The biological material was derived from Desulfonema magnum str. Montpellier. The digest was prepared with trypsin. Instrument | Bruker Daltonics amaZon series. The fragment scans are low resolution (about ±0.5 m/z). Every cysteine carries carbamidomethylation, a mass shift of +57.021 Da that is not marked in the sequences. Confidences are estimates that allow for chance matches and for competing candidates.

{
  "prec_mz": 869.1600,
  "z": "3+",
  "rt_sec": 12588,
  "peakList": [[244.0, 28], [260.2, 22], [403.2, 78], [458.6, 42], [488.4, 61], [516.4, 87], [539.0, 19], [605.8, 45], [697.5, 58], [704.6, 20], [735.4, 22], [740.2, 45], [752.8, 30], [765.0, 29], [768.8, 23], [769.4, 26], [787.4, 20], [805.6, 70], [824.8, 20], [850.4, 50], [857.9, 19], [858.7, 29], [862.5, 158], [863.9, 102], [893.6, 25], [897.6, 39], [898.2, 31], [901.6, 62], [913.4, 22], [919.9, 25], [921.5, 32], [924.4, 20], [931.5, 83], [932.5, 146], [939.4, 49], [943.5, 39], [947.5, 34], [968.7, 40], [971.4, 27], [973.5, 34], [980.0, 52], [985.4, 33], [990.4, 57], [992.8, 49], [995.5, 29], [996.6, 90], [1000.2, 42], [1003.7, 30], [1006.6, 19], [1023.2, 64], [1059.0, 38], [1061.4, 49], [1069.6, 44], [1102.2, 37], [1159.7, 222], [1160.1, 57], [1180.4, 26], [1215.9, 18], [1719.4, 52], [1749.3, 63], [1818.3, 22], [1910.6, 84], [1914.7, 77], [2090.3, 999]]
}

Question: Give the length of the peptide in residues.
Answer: 22 amino acid residues.

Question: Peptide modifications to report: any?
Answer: None.

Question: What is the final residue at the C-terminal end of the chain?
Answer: Residue: arginine (R).

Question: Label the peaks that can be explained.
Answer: {"769.4": "y13^2+", "1749.3": "y15 +VL", "932.5": "y16^2+ +D", "996.6": "y17^2+ +E", "2090.3": "y18 +P", "1102.2": "y19^2+ +I", "735.4": "y19^3+", "1159.7": "y20^2+ +D", "403.2": "b3 +WTD", "516.4": "b4 +I", "1069.6": "b9", "992.8": "y8-18", "260.2": "a2", "488.4": "a4"}

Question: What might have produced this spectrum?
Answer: WTDIPEDVLNVLSIWRPSPLVR (prob. 0.99)